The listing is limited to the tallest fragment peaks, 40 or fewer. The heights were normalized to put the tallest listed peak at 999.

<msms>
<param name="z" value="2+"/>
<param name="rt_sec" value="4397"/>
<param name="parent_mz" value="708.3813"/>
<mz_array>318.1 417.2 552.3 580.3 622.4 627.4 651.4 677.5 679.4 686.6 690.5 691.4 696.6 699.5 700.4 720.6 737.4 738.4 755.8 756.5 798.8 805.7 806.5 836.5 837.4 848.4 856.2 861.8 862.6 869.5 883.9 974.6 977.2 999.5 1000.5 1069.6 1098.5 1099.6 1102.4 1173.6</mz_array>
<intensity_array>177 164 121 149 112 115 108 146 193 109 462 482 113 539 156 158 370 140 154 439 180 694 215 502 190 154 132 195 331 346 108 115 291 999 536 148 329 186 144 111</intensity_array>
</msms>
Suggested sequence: FGIVYVDFNTLK - 0.90
Elemental formula: C69H102N14O18
Theoretical neutral mass: 1414.7497 Da
Precursor mass error: -1.1 ppm
Intensity explained: 47%
Backbone bonds with an ion: 5 of 11
Precursor neutral mass: 1414.748 Da
Residues the ladder does not order: F1-I3, F8-K12
Fragment ions: 999.5 is y8+ | 699.5 is precursor-H2O++ | 1000.5 is y8+ isotope | 836.5 is y7+ | 737.4 is y6+ | 1098.5 is y9+ | 679.4 is b6+ | 837.4 is y7+ isotope | 1099.6 is y9+ isotope | 318.1 is b3+ | 417.2 is b4+ | 580.3 is b5+ | 738.4 is y6+ isotope | 552.3 is a5+ | 622.4 is y5+ | 651.4 is a6+

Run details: Proteolytic enzyme: trypsin. Spectra were acquired by CID fragmentation; the instrument was LTQ Orbitrap Velos. Fragment tolerance: 0.5 m/z.